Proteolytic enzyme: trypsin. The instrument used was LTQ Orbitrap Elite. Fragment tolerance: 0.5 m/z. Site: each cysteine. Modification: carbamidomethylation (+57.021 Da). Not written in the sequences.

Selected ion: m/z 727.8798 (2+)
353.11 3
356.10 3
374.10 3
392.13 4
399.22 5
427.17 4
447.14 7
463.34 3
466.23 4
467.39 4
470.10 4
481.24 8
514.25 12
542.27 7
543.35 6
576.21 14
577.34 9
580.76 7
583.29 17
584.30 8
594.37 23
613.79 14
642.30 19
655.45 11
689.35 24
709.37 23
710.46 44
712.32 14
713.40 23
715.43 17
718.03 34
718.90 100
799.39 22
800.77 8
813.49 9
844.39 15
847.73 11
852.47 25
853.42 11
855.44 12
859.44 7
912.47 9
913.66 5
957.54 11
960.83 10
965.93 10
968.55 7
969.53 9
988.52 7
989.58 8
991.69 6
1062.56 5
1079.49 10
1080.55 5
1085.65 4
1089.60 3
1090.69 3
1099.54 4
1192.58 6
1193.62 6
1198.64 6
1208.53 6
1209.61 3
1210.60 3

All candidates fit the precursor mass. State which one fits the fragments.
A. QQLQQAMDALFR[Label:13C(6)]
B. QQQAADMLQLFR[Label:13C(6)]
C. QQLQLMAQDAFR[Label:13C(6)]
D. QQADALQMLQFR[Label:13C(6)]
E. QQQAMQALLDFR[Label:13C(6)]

C

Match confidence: near certain
Interpreted peaks: 399.22 y3; 514.25 y4; 642.30 y5; 713.40 y6; 844.39 y7; 957.54 y8; 1085.65 y9; 1198.64 y10; 813.49 b7; 353.11 b3-NH3; 481.24 b4-NH3; 594.37 b5-NH3; 583.29 a5; 1099.54 a10; 718.90 p-H2O²⁺